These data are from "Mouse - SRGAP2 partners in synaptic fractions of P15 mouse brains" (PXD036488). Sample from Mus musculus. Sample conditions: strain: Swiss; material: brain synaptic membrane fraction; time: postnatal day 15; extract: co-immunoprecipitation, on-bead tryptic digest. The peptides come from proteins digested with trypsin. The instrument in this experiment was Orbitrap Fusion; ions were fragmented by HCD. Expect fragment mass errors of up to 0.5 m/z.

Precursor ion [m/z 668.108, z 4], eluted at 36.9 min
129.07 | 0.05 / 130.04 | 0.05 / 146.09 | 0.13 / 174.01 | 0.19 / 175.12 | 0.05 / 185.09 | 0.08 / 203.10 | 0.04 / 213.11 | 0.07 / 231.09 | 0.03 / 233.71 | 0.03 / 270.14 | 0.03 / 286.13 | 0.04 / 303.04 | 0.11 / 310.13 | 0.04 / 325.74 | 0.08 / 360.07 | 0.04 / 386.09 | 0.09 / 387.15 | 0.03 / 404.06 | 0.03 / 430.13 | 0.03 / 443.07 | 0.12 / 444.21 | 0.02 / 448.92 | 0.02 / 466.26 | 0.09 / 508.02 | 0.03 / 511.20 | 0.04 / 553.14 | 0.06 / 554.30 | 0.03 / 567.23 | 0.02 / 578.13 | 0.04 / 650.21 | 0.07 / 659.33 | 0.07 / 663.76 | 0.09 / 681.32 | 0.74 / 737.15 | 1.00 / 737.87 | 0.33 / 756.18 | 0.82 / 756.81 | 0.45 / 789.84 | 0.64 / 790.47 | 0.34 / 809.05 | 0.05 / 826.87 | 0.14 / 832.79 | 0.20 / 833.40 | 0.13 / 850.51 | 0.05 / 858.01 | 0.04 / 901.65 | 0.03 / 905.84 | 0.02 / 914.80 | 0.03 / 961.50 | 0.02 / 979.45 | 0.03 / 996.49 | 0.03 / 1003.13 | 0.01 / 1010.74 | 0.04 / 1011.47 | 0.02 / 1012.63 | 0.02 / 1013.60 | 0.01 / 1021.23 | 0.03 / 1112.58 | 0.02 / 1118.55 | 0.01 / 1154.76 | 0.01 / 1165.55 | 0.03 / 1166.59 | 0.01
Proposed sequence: (ac)-METGPAPLVAPPRRHGAPAAPSPPPR (confidence 99%)
PTMs: acetylation on the N-terminus | Elemental formula: C118H189N37O32S | Monoisotopic mass: 2668.4020 Da | Matched intensity: 66% | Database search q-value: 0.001 | From protein: TBC1 domain family member 10B (Tbc1d10b, Q8BHL3) | Position in protein: 1-26 | Neutral mass: 2668.403 Da | Residues whose order the peaks leave open: P5-A6, P7-H15, G16-A20, P24-R26
Peak labels: 185.09 y3 2+ +PPR, 466.26 y4 +P, 233.71 y4 2+, 553.14 y5 +S, 325.74 y6 2+ +P, 1021.23 y20 2+, 681.32 y20 3+, 737.15 y22 3+ +PA, 756.18 y23 3+ +G, 789.84 y24 3+ +T, 174.01 b1 +(ac)-M, 303.04 b2 +E, 404.06 b3 +T, 826.87 b15 2+, 386.09 b3-H2O, 443.07 b4-H2O, 146.09 a1, 832.79 y25 3+ or b25 3+, 663.76 p-H2O 4+, 387.15 b3-H2O M+1, 444.21 b4-H2O M+1, 554.30 y5 M+1